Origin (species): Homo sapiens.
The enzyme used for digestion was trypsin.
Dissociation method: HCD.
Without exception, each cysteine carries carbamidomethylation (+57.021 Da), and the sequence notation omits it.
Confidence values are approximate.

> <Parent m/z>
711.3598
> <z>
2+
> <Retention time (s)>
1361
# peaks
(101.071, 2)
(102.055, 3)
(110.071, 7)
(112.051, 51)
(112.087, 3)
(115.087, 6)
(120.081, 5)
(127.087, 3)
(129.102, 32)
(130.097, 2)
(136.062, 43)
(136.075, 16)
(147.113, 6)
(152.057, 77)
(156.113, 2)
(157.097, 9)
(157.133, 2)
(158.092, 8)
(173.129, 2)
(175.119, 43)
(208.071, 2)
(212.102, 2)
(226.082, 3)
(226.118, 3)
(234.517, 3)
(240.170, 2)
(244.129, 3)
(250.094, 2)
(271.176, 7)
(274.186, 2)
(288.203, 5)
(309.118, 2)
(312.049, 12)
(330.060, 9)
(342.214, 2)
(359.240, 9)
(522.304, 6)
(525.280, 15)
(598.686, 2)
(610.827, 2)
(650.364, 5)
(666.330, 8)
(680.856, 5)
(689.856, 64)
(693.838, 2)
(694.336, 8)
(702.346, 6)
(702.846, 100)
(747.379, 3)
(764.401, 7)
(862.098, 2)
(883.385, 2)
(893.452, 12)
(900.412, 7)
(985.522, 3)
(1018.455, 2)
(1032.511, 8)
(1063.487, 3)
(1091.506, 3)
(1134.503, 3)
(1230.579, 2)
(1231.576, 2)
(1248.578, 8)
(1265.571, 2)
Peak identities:
- y1 +R, 175.119
- y2 +L, 288.203
- y3 +A, 359.240
- y4 +Y, 522.304
- y5 +Q, 650.364
- y6 +N, 764.401
- y7 +E, 893.452
- y8++ +R, 525.280
- b1 +(carb)-L, 157.097
- b2 +S, 244.129
- b7, 900.412
- b8 +Y, 1063.487
- b9 +A, 1134.503
- y1-NH3, 158.092
- y2-NH3, 271.176
- y3-NH3, 342.214
- y6-NH3, 747.379
- y8-NH3, 1032.511
- y10-NH3, 1248.578
- b2-H2O, 226.118
- b7-NH3, 883.385
- b10-NH3, 1230.579
- a1, 129.102
- p-H2O++, 702.346
- p-NH3++, 702.846
- Imm-Q, 101.071
- Imm-E, 102.055
- Imm-R-NH3, 112.087
- Imm-Y, 136.075
- b10-NH3 13C, 1231.576
Candidates:
- (carb)-LSERENQYALR, 0.99
Modified residues: carbamylation on the N-terminus
Chemical formula: C59H96N20O21
Monoisotopic mass: 1420.7059 Da
Error: -0.6 ppm
Explained intensity: 49%
Bonds covered: 10 of 10
Protein match: Laminin subunit alpha-4 (LAMA4, Q16363)
Measured neutral mass: 1420.705 Da